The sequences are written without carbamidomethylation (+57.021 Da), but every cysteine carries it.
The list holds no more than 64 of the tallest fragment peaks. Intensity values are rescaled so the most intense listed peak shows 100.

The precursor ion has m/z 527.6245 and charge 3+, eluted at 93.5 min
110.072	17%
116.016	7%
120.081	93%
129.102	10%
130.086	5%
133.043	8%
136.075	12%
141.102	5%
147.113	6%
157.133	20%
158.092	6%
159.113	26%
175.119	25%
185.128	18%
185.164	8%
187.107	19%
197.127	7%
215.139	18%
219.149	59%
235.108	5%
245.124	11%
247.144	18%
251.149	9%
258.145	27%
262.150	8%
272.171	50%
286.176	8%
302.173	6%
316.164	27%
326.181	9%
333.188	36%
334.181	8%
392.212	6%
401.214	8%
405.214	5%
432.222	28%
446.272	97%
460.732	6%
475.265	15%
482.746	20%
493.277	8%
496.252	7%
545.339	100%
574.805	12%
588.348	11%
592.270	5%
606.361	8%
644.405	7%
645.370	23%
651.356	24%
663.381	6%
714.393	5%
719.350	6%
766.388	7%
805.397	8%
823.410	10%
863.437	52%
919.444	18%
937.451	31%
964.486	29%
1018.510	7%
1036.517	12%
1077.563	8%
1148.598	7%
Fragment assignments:
110.072 → Imm-H
133.043 → Imm-C(cam)
157.133 → int(IA-CO)
158.092 → y1-NH3
175.119 → y1
185.128 → int(IA)
215.139 → a2
245.124 → y2-NH3
247.144 → b4^2
251.149 → int(LH)
262.150 → y2
316.164 → y3-NH3
333.188 → y3
446.272 → y4
475.265 → b4-H2O
493.277 → b4
545.339 → y5
588.348 → b5-H2O
606.361 → b5
644.405 → y6
645.370 → b6-H2O
651.356 → b12-H2O^2
663.381 → b6
805.397 → b7-H2O
823.410 → b7
919.444 → b8-H2O
937.451 → b8
1018.510 → b9-H2O
1036.517 → b9
Peptide: ELLHLGCNVVIASR
Match probability: 0.99
Formula: C68H117N21O20S; Theoretical neutral mass: 1579.8504 Da; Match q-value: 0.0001; Protein match: Peroxisomal trans-2-enoyl-CoA reductase (Pecr, Q99MZ7); Location: 37-50

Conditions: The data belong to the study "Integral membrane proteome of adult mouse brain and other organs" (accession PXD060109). This one is from Mus musculus. Conditions of this sample: genotype: wild type; material: kidney; extract: integral membrane fraction (carbonate-extracted); time: adult. Proteins were proteolysed with trypsin.